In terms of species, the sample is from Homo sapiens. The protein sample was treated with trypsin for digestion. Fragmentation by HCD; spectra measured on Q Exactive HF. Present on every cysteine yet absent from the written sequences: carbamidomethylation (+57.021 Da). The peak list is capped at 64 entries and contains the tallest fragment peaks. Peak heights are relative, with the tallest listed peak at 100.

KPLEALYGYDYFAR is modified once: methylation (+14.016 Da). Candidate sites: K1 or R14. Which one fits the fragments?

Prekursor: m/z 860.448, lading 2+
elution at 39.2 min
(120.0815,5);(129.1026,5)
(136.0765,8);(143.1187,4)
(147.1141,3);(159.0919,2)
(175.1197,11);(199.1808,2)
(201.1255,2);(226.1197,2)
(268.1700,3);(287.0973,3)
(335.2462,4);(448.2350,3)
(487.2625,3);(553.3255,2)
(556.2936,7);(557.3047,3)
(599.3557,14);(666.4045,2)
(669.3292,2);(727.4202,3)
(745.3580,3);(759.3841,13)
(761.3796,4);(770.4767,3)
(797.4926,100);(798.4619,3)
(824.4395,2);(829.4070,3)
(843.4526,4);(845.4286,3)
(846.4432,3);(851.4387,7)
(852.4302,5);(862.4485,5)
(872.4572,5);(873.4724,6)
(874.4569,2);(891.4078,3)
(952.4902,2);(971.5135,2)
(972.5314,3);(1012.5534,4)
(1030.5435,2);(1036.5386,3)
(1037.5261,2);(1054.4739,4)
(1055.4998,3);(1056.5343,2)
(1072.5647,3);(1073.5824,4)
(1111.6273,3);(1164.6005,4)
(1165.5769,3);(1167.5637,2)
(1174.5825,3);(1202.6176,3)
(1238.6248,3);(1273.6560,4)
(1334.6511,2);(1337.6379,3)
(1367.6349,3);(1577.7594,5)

The answer is K1, corresponding to K[+14.0157]PLEALYGYDYFAR. With the modification on K1 there is a fit to y1 at 175.1197, y4 at 556.2936 and y13 at 1577.7594; with it on R14 there is not.

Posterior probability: 0.90
Assignments: 175.1197: y1 | 136.0765: immonium Y | 556.2936: y4 | 851.4387: parent-H2O^2 | 120.0815: immonium F | 1577.7594: y13 | 1164.6005: b10 | 1054.4739: y8 | 335.2462: b3-H2O | 891.4078: y7 | 1367.6349: y11 | 1167.5637: y9 | 553.3255: b5